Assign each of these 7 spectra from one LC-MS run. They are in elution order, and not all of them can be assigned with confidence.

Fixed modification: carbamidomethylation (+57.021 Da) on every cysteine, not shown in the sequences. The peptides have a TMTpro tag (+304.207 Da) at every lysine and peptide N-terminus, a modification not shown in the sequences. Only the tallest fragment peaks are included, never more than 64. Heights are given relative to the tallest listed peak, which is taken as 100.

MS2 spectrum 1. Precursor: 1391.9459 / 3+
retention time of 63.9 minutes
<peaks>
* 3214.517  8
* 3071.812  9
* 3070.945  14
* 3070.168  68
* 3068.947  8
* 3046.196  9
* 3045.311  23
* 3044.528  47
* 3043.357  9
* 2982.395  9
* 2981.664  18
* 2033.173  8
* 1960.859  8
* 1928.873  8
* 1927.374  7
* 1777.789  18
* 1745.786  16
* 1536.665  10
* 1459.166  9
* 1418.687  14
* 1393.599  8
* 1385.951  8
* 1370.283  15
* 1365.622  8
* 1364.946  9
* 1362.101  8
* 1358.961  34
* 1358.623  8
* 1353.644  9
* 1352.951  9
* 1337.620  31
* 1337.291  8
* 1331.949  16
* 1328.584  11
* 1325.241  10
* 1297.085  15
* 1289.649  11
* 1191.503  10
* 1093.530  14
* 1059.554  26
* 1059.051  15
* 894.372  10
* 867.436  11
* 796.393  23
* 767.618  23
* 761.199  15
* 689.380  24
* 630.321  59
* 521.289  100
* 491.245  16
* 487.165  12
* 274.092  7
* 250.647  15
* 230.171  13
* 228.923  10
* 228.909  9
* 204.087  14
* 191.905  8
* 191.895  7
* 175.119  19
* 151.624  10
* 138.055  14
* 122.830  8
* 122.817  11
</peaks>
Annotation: 175.119 [y1]; 521.289 [b2]; 630.321 [y5]; 689.380 [b4]; 796.393 [y7-H3PO4]; 867.436 [y8-H3PO4]; 894.372 [y7]; 1093.530 [y10-H3PO4]; 1191.503 [y10]; 1289.649 [y12-H3PO4]; 1328.584 [b21 2+]; 1358.623 [precursor-H3PO4 3+]; 1358.961 [precursor-H3PO4 3+ M+1]; 1418.687 [y13-H3PO4]
Suggested sequence: TDPAPM(ox)APPPRGEEEEEEEEDEPVPEAPS(ph)PTQER via the M+2 peak (90%)

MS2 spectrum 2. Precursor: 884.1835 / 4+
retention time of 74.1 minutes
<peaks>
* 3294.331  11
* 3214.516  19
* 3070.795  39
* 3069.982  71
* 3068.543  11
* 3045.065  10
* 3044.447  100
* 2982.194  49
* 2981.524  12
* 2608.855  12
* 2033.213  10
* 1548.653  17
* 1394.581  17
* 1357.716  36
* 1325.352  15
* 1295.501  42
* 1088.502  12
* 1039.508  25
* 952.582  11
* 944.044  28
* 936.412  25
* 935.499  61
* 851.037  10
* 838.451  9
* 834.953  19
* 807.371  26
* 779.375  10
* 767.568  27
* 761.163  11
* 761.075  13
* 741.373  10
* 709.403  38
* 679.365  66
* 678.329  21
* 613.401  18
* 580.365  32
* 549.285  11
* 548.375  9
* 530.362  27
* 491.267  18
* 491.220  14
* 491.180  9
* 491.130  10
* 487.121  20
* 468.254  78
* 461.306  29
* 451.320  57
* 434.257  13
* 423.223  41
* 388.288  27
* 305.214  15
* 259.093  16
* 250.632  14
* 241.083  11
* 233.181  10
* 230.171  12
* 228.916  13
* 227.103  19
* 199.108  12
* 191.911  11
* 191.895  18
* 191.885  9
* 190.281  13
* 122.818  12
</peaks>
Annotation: 199.108 [int EP-CO]; 227.103 [int EP]; 241.083 [int EE-H2O]; 259.093 [int EE]; 305.214 [tag ion]; 423.223 [int PPVE]; 434.257 [b1]; 451.320 [y1]; 468.254 [y5 2+]; 530.362 [int PK]; 549.285 [b2]; 580.365 [y2]; 678.329 [b3]; 679.365 [y9 2+]; 709.403 [y3]; 779.375 [a4]; 807.371 [b4]; 838.451 [y4]; 935.499 [y5]; 936.412 [b5]; 944.044 [y11 2+]; 952.582 [int PKPPVE]; 1039.508 [b13-H3PO4 2+]; 1088.502 [b13 2+]; 1295.501 [b8]; 1357.716 [y9]; 1394.581 [b9]; 1548.653 [b11-H3PO4]
Suggested sequence: EDEEEEDDVAT(ph)PKPPVEPEEEK via the M+1 peak (99%)

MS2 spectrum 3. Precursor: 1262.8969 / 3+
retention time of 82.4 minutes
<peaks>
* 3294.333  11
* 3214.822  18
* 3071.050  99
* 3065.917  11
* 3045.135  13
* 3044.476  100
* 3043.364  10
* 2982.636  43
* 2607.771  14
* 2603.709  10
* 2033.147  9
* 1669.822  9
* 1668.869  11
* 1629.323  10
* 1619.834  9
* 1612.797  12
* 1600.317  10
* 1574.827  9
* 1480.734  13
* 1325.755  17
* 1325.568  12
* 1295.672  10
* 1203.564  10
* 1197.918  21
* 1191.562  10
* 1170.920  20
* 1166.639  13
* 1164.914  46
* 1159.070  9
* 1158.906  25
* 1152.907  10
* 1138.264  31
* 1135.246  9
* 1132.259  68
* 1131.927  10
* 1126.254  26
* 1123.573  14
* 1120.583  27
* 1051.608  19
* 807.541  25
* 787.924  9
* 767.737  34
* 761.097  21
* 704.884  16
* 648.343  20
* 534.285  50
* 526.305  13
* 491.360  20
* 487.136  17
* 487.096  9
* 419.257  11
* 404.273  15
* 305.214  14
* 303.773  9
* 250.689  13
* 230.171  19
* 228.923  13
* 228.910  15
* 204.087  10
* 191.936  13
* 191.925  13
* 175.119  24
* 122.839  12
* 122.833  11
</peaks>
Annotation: 175.119 [y1]; 305.214 [tag ion]; 404.273 [y4 2+]; 419.257 [b1]; 526.305 [y6 2+]; 534.285 [b2]; 648.343 [y8 2+]; 704.884 [y9 2+]; 807.541 [y4]; 1051.608 [y6]; 1166.639 [y7]; 1295.672 [y8]
Suggested sequence: NDGVKES(ph)S(ph)ES(ph)TNTT(ph)IEDEDTKVR (10%) / NDGVKES(ph)S(ph)ES(ph)T(ph)NTTIEDEDTKVR (10%) / NDGVKES(ph)SES(ph)T(ph)NTT(ph)IEDEDTKVR (10%) / NDGVKES(ph)S(ph)EST(ph)NTT(ph)IEDEDTKVR (10%)
Positional isomers that this scan does not fully resolve.

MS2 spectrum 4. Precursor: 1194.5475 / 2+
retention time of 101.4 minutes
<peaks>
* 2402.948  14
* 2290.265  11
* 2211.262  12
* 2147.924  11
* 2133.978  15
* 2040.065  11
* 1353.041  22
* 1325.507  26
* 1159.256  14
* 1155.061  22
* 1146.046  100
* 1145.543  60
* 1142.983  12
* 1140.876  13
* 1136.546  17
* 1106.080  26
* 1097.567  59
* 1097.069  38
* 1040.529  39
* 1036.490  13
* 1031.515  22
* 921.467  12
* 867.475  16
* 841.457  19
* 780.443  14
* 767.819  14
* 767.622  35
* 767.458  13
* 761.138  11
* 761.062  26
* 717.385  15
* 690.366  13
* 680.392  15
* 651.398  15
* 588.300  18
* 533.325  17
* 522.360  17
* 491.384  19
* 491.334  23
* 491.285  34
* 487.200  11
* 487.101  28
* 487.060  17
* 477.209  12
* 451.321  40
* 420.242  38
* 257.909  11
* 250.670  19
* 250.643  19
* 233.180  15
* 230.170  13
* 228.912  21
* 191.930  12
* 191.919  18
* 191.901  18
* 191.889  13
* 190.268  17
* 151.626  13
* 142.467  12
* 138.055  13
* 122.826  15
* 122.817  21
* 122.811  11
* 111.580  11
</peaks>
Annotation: 420.242 [b1]; 451.321 [y1]; 522.360 [y2]; 533.325 [b2]; 651.398 [y3]; 680.392 [b3]; 780.443 [y4]; 867.475 [y5]; 921.467 [b6-H3PO4]; 1036.490 [b7-H3PO4]; 1145.543 [precursor-H3PO4 2+]; 1146.046 [precursor-H3PO4 2+ M+1]
Suggested sequence: DLFGS(ph)DDEEESEEAK (99%)

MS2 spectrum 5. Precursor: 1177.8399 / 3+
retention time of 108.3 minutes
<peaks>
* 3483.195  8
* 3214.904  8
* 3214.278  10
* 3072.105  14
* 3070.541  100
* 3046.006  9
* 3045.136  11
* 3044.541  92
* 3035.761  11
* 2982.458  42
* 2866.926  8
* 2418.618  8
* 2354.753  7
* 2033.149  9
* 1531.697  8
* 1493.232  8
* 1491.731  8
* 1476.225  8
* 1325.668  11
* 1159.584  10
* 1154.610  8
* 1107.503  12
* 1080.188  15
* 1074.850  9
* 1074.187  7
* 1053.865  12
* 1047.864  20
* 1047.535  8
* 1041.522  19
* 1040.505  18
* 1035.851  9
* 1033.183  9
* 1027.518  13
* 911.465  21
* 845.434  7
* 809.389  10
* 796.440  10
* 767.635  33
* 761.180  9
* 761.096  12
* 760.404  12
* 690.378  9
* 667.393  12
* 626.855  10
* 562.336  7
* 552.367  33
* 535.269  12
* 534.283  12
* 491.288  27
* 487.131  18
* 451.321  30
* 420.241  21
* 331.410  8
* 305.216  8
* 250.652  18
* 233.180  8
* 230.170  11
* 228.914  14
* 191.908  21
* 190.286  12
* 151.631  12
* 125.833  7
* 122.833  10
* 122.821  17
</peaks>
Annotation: 305.216 [tag ion]; 451.321 [y1]; 534.283 [b2]; 552.367 [y2]; 667.393 [y3]; 690.378 [b4]; 796.440 [y4]; 911.465 [y5]; 1040.505 [y6]; 1531.697 [y10-H3PO4]
Suggested sequence: NDGVKES(ph)S(ph)ESTNT(ph)T(ph)IEDEDTK (10%) / NDGVKES(ph)SES(ph)TNT(ph)T(ph)IEDEDTK (10%) / NDGVKESS(ph)ES(ph)TNT(ph)T(ph)IEDEDTK (10%) / NDGVKESSES(ph)T(ph)NT(ph)T(ph)IEDEDTK (10%)
Positional isomers that this scan does not fully resolve.

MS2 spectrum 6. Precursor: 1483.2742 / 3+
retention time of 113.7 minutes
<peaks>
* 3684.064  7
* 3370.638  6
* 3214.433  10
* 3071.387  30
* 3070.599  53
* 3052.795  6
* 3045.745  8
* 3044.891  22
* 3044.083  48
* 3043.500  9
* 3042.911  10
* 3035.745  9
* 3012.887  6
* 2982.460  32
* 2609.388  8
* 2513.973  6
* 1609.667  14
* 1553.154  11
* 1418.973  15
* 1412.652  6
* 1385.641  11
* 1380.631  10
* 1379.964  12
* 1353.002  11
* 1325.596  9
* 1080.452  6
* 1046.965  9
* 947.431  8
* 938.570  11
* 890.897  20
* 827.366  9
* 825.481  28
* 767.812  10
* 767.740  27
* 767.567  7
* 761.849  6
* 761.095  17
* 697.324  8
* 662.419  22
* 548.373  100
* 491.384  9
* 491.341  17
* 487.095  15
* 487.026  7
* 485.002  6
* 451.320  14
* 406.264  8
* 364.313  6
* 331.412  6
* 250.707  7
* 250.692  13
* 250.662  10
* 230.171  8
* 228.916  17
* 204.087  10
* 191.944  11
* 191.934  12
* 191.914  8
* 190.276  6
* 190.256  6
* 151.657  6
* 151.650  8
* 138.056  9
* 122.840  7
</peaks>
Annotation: 406.264 [b1]; 451.320 [y1]; 548.373 [y2]; 662.419 [y3]; 697.324 [b9 2+]; 761.849 [b10 2+]; 825.481 [y4]; 938.570 [y5]; 1046.965 [y14 2+]
Suggested sequence: TGEEREEEEEEQIS(ph)ES(ph)ES(ph)EDEENEIIYNPK (70%)

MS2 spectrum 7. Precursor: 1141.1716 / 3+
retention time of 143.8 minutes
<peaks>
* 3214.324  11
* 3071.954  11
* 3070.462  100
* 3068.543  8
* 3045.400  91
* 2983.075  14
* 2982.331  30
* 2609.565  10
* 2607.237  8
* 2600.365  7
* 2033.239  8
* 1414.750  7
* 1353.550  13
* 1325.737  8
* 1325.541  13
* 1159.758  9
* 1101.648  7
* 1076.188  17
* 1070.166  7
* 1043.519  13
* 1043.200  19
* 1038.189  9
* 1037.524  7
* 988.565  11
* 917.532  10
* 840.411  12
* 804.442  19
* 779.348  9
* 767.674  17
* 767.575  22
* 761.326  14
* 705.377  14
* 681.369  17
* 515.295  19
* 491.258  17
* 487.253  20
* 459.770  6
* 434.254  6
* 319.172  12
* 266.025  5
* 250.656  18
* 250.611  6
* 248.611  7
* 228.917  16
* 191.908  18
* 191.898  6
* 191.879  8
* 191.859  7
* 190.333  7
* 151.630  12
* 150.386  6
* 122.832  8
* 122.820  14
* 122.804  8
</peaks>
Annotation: 319.172 [y3]; 434.254 [b1]; 515.295 [y5]; 681.369 [y7-H3PO4]; 705.377 [b4]; 761.326 [y7-H2O]; 779.348 [y7]; 804.442 [b5]; 917.532 [b6]; 988.565 [b7]; 1101.648 [b8]
Suggested sequence: EVGDVIALS(ph)DIS(ph)PSGAADHSQEPS(ph)PVGSR (25%) / EVGDVIALSDIS(ph)PSGAADHS(ph)QEPS(ph)PVGSR (20%) / EVGDVIALSDIS(ph)PS(ph)GAADHSQEPS(ph)PVGSR (15%) / EVGDVIALS(ph)DISPSGAADHS(ph)QEPS(ph)PVGSR (10%)
Positional isomers that this scan does not fully resolve.

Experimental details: This sample is of Mus musculus origin. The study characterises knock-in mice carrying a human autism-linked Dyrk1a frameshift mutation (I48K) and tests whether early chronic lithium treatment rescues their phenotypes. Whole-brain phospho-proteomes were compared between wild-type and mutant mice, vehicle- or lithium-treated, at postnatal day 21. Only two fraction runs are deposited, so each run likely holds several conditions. The sample: material: whole brain; time: postnatal day 21; extract: phosphopeptide immunoaffinity enrichment. The digesting enzyme was trypsin. Mass spectrometer Orbitrap Fusion, fragmentation HCD.